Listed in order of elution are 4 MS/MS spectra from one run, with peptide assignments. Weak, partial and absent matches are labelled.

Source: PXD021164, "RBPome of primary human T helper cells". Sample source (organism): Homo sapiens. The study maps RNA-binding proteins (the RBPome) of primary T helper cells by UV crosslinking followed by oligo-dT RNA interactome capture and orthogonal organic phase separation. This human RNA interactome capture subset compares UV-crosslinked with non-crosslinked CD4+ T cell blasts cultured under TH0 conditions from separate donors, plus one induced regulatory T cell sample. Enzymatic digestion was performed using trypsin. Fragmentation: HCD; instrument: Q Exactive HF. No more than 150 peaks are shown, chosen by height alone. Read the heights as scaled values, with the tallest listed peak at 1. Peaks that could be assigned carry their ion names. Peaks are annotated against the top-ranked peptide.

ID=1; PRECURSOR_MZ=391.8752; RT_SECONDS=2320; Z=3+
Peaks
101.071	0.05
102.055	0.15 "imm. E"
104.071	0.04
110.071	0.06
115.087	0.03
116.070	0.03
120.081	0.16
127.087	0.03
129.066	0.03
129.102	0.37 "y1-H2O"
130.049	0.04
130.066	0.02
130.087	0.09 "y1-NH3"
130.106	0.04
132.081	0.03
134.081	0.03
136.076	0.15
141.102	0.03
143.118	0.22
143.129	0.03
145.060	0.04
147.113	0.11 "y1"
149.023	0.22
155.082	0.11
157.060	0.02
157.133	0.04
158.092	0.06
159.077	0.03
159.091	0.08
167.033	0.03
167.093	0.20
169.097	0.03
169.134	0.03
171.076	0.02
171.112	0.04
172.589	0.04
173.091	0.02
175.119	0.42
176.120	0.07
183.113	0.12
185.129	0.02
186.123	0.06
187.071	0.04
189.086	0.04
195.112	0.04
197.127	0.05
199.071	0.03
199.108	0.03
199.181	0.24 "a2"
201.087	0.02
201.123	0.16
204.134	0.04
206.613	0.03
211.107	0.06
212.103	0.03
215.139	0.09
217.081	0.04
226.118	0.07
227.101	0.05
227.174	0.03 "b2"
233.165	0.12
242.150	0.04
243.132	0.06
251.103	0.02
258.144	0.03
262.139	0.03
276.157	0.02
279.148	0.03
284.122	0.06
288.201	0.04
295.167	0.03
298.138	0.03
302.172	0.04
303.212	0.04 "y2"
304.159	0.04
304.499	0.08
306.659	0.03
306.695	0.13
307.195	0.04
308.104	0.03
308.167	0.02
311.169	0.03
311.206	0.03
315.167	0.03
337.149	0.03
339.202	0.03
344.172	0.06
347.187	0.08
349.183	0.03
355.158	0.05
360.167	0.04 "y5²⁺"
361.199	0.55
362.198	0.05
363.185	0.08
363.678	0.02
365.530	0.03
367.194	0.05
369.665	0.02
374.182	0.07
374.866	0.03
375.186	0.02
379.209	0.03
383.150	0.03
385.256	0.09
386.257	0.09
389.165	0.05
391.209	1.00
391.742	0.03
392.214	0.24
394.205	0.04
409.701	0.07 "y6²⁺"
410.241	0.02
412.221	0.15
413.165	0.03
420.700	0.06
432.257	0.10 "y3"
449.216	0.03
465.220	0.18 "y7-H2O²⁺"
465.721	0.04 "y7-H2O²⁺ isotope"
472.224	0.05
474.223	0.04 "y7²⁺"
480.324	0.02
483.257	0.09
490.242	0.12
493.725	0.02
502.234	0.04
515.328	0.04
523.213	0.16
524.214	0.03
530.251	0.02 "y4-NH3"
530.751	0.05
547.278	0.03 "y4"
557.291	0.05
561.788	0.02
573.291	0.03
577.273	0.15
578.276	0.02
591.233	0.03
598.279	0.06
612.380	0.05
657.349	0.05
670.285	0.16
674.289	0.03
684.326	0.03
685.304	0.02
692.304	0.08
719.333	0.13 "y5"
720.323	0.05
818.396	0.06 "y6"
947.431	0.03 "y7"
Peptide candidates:
* LIEVD(cam)DERK, 0.35
* other, 0.65
Observed mass: 1172.604 Da

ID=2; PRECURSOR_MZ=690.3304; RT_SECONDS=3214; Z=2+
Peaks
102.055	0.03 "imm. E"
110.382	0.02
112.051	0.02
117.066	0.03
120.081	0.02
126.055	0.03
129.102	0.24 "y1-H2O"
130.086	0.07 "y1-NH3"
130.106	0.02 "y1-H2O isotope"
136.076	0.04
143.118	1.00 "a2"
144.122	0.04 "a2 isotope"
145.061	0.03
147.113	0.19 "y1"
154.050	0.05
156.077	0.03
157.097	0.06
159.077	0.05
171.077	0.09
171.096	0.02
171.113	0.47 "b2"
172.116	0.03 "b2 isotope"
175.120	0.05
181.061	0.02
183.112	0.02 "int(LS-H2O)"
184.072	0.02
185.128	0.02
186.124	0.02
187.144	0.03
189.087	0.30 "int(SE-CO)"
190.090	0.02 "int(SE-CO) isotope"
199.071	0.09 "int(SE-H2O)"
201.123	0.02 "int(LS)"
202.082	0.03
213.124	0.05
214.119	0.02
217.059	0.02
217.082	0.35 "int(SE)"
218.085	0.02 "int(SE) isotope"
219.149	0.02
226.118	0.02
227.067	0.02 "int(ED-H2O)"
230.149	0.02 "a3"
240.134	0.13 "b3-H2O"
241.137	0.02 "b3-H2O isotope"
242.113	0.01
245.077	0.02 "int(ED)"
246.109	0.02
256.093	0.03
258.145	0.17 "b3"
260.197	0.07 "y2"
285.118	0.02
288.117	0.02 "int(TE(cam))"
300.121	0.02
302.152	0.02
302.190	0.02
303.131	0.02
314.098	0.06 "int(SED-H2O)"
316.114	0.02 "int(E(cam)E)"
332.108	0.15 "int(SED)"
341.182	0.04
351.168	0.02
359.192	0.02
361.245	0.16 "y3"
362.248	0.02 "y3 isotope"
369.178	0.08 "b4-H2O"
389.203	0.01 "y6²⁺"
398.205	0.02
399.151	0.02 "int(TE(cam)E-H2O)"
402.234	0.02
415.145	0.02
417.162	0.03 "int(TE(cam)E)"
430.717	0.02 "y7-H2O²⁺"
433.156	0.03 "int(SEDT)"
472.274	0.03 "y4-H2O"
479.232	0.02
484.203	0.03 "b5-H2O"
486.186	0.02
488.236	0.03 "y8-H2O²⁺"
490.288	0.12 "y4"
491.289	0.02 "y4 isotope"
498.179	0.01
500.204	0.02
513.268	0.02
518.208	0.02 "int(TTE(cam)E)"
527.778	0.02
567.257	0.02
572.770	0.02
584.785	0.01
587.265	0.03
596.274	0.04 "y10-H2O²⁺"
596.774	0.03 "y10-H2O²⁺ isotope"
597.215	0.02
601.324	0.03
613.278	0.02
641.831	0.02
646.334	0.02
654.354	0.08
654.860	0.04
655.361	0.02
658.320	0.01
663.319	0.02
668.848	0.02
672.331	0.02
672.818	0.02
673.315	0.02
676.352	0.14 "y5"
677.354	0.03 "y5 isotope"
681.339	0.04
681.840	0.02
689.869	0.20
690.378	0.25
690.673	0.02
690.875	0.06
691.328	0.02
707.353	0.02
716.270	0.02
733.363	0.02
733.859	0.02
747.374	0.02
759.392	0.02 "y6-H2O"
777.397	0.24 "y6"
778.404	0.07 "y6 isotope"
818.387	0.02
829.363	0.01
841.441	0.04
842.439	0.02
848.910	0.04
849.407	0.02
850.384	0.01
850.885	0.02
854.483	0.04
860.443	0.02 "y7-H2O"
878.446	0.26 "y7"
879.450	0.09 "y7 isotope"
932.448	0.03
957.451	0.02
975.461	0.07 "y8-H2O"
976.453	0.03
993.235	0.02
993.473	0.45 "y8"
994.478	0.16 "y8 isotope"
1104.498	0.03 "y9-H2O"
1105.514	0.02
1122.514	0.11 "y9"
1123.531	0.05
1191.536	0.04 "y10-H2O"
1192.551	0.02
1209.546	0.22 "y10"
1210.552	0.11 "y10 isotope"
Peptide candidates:
* GLSEDTTE(cam)ETLK, 0.75
* other, 0.25
Observed mass: 1378.646 Da

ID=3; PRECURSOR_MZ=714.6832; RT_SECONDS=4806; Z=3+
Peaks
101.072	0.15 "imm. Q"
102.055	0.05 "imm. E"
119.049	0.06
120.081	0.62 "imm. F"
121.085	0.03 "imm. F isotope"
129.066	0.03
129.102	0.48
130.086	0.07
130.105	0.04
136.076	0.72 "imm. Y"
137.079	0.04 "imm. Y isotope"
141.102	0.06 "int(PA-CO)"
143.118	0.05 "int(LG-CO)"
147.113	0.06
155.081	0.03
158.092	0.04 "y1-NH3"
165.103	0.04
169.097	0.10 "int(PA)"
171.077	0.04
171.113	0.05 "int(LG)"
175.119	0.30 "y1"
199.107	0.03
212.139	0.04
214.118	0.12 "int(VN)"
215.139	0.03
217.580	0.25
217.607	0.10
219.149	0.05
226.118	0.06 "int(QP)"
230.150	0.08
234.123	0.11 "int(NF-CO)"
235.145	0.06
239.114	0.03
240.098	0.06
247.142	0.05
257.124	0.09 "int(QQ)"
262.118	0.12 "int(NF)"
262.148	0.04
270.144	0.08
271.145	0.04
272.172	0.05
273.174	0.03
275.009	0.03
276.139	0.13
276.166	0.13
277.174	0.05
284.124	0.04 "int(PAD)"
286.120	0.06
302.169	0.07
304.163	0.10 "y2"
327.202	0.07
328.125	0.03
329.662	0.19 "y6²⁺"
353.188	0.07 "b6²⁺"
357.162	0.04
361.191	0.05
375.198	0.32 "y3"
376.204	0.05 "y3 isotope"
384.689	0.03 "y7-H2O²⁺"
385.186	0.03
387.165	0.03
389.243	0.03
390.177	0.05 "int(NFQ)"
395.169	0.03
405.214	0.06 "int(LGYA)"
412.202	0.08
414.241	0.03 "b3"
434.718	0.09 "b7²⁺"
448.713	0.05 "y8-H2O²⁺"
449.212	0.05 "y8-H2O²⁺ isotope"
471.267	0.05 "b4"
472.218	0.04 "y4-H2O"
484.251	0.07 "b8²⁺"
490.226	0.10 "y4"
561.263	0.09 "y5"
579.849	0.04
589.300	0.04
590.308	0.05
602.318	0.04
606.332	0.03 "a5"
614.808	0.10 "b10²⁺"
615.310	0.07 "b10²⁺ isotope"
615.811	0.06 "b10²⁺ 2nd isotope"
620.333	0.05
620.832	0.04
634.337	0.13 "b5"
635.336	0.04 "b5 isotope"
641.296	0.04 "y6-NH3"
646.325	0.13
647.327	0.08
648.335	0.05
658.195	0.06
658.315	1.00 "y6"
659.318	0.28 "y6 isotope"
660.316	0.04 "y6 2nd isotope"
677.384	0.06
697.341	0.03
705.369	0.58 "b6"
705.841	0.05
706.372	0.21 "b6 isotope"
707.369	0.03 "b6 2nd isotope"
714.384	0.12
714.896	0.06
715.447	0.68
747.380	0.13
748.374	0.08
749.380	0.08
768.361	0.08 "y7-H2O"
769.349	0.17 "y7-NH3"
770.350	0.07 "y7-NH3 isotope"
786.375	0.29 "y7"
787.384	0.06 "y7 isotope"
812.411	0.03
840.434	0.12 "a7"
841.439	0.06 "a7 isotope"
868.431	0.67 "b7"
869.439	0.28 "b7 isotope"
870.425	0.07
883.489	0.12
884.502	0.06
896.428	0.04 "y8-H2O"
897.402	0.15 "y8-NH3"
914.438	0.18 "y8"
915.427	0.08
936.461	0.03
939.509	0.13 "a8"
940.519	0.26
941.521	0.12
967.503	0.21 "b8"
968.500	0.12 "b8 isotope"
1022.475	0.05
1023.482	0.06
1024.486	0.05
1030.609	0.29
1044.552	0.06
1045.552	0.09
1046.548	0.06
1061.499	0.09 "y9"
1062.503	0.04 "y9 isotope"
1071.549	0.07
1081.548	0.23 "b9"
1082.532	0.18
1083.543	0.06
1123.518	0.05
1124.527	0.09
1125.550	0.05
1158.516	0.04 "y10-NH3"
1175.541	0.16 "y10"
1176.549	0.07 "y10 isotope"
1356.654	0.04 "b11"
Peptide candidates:
* (cam)-RSLGYAYVNFQQPADAER, 0.55
* other, 0.45
Observed mass: 2141.028 Da

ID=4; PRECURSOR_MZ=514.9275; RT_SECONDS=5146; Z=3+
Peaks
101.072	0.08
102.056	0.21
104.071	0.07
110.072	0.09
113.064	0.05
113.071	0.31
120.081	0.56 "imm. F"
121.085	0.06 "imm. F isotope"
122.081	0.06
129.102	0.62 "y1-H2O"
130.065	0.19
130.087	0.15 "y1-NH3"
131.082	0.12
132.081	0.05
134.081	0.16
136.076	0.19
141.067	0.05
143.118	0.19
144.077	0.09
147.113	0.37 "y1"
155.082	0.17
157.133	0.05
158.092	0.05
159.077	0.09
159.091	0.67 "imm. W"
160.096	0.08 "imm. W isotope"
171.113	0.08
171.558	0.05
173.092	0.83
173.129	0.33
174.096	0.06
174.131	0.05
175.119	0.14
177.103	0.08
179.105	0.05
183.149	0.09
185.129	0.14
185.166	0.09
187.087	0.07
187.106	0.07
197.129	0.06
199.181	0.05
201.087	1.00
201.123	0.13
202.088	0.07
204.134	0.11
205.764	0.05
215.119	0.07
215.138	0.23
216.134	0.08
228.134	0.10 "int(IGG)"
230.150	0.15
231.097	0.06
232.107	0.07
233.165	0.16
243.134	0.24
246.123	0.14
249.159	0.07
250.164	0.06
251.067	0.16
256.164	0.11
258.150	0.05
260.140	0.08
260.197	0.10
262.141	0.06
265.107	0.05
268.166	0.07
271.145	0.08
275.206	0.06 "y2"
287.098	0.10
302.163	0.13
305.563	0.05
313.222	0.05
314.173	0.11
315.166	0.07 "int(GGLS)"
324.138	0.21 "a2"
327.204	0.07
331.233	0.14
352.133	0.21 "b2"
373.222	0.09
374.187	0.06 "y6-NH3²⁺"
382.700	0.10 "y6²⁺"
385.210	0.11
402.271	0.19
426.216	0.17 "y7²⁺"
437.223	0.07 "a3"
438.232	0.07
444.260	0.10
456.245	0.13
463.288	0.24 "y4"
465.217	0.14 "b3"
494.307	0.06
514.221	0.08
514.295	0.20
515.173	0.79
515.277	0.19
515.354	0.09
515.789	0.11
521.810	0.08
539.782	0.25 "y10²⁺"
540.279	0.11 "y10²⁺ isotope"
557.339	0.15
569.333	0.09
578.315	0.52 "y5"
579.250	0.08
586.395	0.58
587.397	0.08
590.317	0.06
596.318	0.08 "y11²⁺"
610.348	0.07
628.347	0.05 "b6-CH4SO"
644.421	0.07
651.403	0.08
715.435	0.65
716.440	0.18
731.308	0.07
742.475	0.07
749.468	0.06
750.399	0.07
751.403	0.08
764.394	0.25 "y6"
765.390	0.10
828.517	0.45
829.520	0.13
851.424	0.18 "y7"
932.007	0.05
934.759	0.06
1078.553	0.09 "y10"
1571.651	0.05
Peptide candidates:
* (cam)-M(ox)FIGGLSWDTSKK, 0.70
* other, 0.30
Observed mass: 1541.761 Da